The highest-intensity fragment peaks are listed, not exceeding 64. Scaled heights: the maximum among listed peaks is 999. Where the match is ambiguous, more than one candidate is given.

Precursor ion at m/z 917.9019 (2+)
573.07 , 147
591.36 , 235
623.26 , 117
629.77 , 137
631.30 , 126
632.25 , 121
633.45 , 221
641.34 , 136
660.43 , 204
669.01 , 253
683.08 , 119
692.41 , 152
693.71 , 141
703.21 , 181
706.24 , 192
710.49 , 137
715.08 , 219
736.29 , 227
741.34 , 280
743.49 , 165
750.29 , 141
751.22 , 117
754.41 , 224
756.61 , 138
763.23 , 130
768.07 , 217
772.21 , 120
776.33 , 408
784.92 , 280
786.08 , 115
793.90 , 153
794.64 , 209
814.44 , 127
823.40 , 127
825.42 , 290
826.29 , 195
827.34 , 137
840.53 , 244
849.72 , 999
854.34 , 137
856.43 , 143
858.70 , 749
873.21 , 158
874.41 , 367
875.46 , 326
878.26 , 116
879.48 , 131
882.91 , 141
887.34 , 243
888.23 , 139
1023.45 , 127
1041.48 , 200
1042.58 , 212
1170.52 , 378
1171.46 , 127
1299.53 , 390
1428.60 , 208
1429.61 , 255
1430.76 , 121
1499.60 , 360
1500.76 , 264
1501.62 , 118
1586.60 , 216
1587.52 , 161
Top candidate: YPAHTALATDEEEASET
Confidence: 99%
Modified residues: none
Chemical formula: C77H115N19O33
Calculated monoisotopic mass: 1833.7905 Da
Error: -0.7 ppm
Bond coverage: 9 of 16
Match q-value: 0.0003
Order taken from the database: Y1-A6, T9-D10, E16-T17
What each peak is: b6 641.34, b7 +L 754.41, b8 +A 825.42, b10 +TD 1041.48, b11 +E 1170.52, b12 +E 1299.53, b13 +E 1428.60, b14 +A 1499.60, b15 +S 1586.60, b6-H2O 623.26, b7-H2O 736.29, b10-H2O 1023.45, b8 isotope 826.29, b11 isotope 1171.46, b14 isotope 1500.76, b15 isotope 1587.52

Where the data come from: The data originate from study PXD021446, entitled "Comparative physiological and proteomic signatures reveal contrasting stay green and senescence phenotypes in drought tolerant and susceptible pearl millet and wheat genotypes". Organisms in this study: Triticum aestivum and [Pennisetum] glaucum subsp. monodii. The sample: extract: total protein, SDS-PAGE pre-fractionated, in-gel tryptic digest. Protease used: trypsin. Spectra from LTQ Orbitrap Elite, fragmentation method CID. Fragment m/z values are accurate only to about 0.5.